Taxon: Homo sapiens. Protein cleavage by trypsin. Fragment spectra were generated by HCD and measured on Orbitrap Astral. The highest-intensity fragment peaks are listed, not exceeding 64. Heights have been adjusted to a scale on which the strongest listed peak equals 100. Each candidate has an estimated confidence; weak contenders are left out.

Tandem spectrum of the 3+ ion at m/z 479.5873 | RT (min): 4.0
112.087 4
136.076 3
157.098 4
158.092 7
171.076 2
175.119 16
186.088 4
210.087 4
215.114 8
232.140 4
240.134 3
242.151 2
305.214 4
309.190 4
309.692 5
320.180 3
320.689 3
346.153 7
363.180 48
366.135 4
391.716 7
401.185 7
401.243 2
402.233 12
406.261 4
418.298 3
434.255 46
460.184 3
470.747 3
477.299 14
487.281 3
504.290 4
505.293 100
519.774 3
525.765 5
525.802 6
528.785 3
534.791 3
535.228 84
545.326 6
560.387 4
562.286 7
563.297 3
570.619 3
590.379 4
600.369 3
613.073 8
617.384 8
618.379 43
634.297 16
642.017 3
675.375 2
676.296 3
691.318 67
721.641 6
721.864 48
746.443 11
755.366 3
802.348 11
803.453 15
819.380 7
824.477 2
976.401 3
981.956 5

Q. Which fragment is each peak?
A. y1 = 175.119; y2 = 232.140; y3 = 363.180; y5 = 535.228; y6 = 634.297; y7 = 691.318; y8 = 819.380; b1 = 434.255; b2 = 505.293; b3 = 618.379; b5 = 803.453; y1-NH3 = 158.092; y2-NH3 = 215.114; y3-NH3 = 346.153; y8-NH3 = 802.348; y8-H2O(2+) = 401.185; b2-H2O = 487.281; b3-H2O = 600.369; a1 = 406.261; a2 = 477.299; a3 = 590.379; int(GV) = 157.098; int(QG) = 186.088; int(LQ) = 242.151; Imm-R-NH3 = 112.087; whole tag = 305.214

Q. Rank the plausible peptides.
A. (tmtpro)-EALQGVGDMGR
Assignment confidence: secure, 99%
Other possibilities: -

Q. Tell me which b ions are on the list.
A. b1, b2, b3 and b5.

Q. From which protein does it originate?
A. Serum amyloid A-4 protein (SAA4, P35542), residues 27 to 37.

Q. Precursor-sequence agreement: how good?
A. Theory gives m/z 479.5877; the error is then -0.9 ppm.